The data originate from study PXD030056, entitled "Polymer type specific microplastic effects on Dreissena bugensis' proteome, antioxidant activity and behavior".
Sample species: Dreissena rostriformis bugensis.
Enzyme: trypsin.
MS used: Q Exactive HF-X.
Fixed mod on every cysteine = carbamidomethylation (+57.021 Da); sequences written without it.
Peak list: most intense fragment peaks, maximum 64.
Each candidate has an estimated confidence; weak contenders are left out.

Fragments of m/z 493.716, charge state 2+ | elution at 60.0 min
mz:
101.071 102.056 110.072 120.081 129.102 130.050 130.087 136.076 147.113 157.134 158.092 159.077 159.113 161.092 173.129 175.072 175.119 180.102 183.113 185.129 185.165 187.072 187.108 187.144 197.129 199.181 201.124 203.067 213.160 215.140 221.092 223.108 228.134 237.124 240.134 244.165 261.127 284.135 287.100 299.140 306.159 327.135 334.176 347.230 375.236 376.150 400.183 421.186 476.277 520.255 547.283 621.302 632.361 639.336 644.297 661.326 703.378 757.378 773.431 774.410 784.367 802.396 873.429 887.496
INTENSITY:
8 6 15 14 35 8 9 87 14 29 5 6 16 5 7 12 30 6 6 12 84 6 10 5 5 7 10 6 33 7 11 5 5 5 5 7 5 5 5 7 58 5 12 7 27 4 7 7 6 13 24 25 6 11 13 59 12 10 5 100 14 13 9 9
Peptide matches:
#1 DSYTVDMR, almost certain, 99%
Modified residues: none
Formula: C40H63N11O16S
Calculated monoisotopic mass: 985.4175 Da
Bond coverage: 6 of 7
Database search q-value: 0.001
Protein match: Omega-crystallin (DPMN_143512, A0A9D4GGH5)
Position in protein: 112-119
Order taken from the database: D1-S2
Peak assignments: immonium Y = 136.076, y2 = 306.159, y1 = 175.119, y5 = 621.302, y6 = 784.367, y4 = 520.255, a2 = 175.072, y3 = 421.186, b2 = 203.067, y1-NH3 = 158.092